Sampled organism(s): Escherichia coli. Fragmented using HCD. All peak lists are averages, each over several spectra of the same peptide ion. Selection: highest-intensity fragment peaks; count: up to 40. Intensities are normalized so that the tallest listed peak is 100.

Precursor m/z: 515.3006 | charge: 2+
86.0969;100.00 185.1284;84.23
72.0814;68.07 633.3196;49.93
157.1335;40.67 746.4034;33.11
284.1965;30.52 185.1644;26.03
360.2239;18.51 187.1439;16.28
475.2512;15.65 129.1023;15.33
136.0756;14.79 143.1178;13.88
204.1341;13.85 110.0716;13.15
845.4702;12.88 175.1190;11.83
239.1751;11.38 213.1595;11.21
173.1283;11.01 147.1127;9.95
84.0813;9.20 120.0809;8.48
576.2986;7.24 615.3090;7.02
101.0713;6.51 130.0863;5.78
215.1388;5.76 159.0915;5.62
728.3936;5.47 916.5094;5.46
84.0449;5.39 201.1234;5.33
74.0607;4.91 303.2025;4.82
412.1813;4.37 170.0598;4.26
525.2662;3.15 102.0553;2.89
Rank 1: LAVLGTN[Deamidated]GVGK
Conf.: 99%
Mods: deamidation on N7
Calculated mass: 1028.5866 Da
Bonds covered: 10 of 10
Source protein: Probable ATP-binding protein YbiT (ybiT, P0A9U3)
Protein's organism: Escherichia coli
Fragment ions:
m/z 72.0814: Imm-V
m/z 74.0607: Imm-T
m/z 84.0813: Imm-K-17
m/z 86.0969: Imm-L/I
m/z 129.1023: y1-18
m/z 130.0863: y1-17
m/z 147.1127: y1
m/z 157.1335: a2
m/z 185.1284: b2
m/z 185.1644: internal-VL-28
m/z 204.1341: y2
m/z 213.1595: internal-VL
m/z 284.1965: b3
m/z 303.2025: y3
m/z 360.2239: y4
m/z 475.2512: y5
m/z 576.2986: y6
m/z 615.3090: y7-18
m/z 633.3196: y7
m/z 728.3936: y8-18
m/z 746.4034: y8
m/z 845.4702: y9
m/z 916.5094: y10